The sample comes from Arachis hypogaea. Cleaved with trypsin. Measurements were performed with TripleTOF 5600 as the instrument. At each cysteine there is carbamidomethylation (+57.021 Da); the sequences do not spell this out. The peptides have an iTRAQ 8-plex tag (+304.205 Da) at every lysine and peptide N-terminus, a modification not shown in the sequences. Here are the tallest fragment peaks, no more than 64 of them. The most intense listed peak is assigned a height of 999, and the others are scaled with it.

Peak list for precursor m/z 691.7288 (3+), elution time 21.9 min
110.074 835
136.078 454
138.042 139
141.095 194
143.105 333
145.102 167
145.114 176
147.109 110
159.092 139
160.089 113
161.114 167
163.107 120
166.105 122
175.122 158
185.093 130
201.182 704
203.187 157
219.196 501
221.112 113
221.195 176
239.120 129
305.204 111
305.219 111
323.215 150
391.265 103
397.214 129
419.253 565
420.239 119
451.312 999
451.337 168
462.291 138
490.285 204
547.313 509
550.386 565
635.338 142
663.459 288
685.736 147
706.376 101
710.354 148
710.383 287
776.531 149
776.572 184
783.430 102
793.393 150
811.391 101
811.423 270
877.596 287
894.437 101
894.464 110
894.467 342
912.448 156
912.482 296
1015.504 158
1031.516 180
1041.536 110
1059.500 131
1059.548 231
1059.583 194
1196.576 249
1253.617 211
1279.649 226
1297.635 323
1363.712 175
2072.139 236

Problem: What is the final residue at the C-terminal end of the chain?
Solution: It is lysine (K).

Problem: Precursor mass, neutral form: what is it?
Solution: Evaluating 3 × (m/z − 1.00728) gives 2072.165 Da.

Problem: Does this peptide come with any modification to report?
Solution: None.

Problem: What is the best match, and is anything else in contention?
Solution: NAGYTTFHTLIVK (99%)

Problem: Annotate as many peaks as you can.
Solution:
* 110.074 = immonium H
* 136.078 = immonium Y
* 391.265 = a1+
* 419.253 = b1+
* 451.312 = y1+
* 462.291 = a2+
* 490.285 = b2+
* 547.313 = b3+
* 550.386 = y2+
* 663.459 = y3+
* 685.736 = p-H2O+++
* 710.383 = b4+
* 783.430 = a5+
* 811.423 = b5+
* 877.596 = y5+
* 894.464 = b6-H2O+
* 912.482 = b6+
* 1041.536 = b7-H2O+
* 1059.548 = b7+
* 1279.649 = b9-H2O+
* 1297.635 = b9+

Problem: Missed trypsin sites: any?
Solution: No.

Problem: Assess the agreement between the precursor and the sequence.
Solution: Theoretical m/z = 691.7366, thus error = -11.3 ppm.

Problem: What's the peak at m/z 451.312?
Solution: Identity of m/z 451.312: y1+ - the last residue (K), charge 1+.